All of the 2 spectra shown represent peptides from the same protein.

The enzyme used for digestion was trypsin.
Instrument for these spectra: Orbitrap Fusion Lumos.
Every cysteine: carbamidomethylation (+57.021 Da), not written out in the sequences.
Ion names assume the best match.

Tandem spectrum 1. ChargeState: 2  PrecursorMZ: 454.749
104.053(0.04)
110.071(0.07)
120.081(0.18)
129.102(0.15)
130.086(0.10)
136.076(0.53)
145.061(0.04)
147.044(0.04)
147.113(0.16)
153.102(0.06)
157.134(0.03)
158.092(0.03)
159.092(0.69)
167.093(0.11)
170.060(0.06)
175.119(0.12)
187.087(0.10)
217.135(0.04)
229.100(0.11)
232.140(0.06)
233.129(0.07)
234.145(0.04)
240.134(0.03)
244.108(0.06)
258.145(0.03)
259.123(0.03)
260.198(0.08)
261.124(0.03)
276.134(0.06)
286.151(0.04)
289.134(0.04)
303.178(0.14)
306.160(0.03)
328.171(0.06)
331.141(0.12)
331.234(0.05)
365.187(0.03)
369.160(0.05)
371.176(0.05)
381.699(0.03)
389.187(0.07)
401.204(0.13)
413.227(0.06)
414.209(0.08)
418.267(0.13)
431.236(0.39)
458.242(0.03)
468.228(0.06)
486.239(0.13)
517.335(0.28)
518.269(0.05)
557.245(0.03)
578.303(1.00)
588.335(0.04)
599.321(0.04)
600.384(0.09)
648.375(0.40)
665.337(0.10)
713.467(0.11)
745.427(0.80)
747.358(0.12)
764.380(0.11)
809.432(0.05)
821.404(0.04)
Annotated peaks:
y1 +K 147.113
y2 +I 260.198
y3 +A 331.234
y4 +S 418.267
y5 +V 517.335
y6 +M 648.375
y7 +P 745.427
b2 +YP 261.124
y1-18 129.102
y1-17 130.086
a2 233.129
internal VSA-18 240.134
internal VSA 258.145
internal PMV 328.171
internal MVSA 389.187
internal PMVSA 486.239
internal PMVSAI 599.321
imm. M 104.053
imm. Y 136.076
Top hit: YPMVSAIK (prob. 99%)
Further peaks fit a co-eluting peptide: SGWFQAGR (2+), giving b2 145.061, y1 175.119, y2 232.140, y3 303.178, b3 331.141, y4 431.236, y5 578.303, y6 764.380, y7 821.404

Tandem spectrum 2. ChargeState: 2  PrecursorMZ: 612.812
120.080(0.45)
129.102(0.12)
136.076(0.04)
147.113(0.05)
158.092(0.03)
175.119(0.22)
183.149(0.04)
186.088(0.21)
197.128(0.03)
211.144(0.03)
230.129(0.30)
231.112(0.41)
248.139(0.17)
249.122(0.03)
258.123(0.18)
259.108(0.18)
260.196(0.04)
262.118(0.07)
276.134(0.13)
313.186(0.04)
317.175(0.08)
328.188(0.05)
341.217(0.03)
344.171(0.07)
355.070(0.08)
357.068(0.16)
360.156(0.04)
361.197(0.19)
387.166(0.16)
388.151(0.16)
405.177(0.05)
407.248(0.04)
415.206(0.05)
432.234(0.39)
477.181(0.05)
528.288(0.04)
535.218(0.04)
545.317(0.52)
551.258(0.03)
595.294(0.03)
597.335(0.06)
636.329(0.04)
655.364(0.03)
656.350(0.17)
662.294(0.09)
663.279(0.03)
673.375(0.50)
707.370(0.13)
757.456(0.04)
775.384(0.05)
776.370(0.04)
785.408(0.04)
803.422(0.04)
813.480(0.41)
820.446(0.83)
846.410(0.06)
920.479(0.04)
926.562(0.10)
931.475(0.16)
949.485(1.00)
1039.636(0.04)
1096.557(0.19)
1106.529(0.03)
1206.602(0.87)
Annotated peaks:
y1 +R 175.119
y2 +W 361.197
y3 +A 432.234
y4 +L 545.317
y5 +Q 673.375
y6 +F 820.446
y7 +E 949.485
y8 +F 1096.557
b2 +QF 276.134
b3 +E 405.177
y1-17 158.092
y2-17 344.171
y3-17 415.206
y4-17 528.288
y5-17 656.350
y6-17 803.422
y7-18 931.475
b2-18 258.123
b2-17 259.108
b3-18 387.166
b3-17 388.151
b4-17 535.218
b5-18 662.294
b5-17 663.279
b6-18 775.384
b6-17 776.370
b7-18 846.410
a2 248.139
internal QLA 313.186
imm. F 120.080
Top hit: QFEFQLAWR (prob. 99%)

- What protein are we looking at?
  Uncharacterized protein (g.22826, A0A1B6GFY3, Cuerna arida).

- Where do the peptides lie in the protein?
  YPMVSAIK (33-40), QFEFQLAWR (223-231).

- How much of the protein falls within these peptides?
  They account for 17 of the protein's 485 residues (4%).